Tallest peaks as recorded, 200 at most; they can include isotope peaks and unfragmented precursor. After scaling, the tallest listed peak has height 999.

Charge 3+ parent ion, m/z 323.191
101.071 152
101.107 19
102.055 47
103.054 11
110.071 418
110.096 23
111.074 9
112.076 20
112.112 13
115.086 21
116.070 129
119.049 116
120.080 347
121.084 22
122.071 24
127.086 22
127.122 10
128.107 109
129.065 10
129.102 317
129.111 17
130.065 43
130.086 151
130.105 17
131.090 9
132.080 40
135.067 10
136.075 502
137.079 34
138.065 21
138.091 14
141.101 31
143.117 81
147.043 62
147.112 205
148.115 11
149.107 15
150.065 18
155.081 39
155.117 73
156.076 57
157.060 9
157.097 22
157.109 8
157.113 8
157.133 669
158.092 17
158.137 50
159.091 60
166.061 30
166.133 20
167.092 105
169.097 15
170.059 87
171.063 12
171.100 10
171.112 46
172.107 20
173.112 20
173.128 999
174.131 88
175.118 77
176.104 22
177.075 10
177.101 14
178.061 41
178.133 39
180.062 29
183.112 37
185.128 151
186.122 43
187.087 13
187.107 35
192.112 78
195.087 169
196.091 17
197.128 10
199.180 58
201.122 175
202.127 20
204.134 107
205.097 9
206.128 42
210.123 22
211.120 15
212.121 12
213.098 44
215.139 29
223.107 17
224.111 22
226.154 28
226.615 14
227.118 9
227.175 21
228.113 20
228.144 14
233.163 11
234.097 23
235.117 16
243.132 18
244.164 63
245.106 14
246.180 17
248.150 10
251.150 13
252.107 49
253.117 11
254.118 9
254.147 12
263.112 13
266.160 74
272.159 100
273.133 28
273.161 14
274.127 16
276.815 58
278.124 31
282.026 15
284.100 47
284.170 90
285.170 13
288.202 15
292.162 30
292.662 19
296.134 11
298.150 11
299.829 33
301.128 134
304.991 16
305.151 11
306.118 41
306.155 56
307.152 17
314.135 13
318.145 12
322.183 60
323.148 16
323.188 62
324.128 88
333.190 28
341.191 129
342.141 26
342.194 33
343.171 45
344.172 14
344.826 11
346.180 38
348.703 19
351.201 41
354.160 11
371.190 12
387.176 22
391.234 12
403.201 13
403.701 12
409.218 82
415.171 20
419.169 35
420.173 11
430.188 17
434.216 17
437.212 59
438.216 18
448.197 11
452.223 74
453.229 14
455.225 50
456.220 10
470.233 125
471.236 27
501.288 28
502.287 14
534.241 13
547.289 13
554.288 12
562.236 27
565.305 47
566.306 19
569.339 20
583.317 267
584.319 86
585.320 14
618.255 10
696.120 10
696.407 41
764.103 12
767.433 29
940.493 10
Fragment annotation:
* 147.11 = y1 +K
* 284.17 = y2 +H
* 341.19 = y3 +G
* 171.10 = y3^2
* 470.23 = y4 +E
* 583.32 = y5 +L
* 292.16 = y5^2
* 348.70 = y6^2 +I
* 767.43 = y7 +A
* 201.12 = b2 +TV
* 272.16 = b3 +A
* 129.10 = y1-H2O
* 130.09 = y1-NH3
* 266.16 = y2-H2O
* 452.22 = y4-H2O
* 226.62 = y4-H2O^2
* 565.31 = y5-H2O
* 183.11 = b2-H2O
* 254.15 = b3-H2O
* 173.13 = a2
* 244.16 = a3
* 323.19 = parent^3
* 306.12 = internal-EGH-H2O
* 324.13 = internal-EGH
* 437.21 = internal-LEGH
* 101.11 = K immonium
* 102.06 = E immonium
* 110.07 = H immonium
* 111.07 = H immonium M+1
* 131.09 = y1-NH3 M+1
* 148.12 = y1 M+1
* 174.13 = a2 M+1
* 202.13 = b2 M+1
* 227.12 = y4-H2O^2 M+1
* 273.16 = b3 M+1
* 292.66 = y5^2 M+1
* 342.19 = y3 M+1
* 438.22 = internal-LEGH M+1
* 453.23 = y4-H2O M+1
* 471.24 = y4 M+1
* 566.31 = y5-H2O M+1
* 584.32 = y5 M+1
* 585.32 = y5 M+2
Top hit: TVAILEGHK (very strong)
Modified residues: none
Share of listed intensity explained: 40%
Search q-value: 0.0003
Neutral mass: 966.551 Da
Residues whose order the peaks leave open: T1-V2

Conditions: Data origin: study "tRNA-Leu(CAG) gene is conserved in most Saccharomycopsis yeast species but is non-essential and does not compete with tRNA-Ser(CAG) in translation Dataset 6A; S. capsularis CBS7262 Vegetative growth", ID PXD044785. The biological material was derived from Saccharomycopsis capsularis. Recorded for this sample: strain: CBS7262; material: cells; time: vegetative growth, 3 days; medium: YPD agar. Enzyme: trypsin. Which instrument and fragmentation? Q Exactive and HCD.